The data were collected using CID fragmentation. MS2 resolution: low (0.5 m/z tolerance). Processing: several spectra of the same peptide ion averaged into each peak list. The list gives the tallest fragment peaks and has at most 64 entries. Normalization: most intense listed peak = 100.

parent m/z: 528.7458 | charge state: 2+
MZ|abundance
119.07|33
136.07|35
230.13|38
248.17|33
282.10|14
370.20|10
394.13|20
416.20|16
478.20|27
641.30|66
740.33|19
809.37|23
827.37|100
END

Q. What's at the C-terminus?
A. The residue is lysine (K).

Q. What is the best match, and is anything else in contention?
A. TQSVYDDTK, secure

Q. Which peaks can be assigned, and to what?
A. imm Y = 136.07 | b2 = 230.13 | y2 = 248.17 | b4 = 416.20 | y4 = 478.20 | y5 = 641.30 | y6 = 740.33 | b7 = 809.37 | y7 = 827.37

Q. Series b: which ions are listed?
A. b2, b4 and b7.

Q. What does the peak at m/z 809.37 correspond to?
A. That's b7 at m/z 809.37, in other words the first 7 residues (TQSVYDD), charge 1+.

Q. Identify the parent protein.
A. Excitatory amino acid transporter 2 (Slc1a2, P31596), residues 518 to 526.

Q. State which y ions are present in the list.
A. y2, y4, y5, y6 and y7.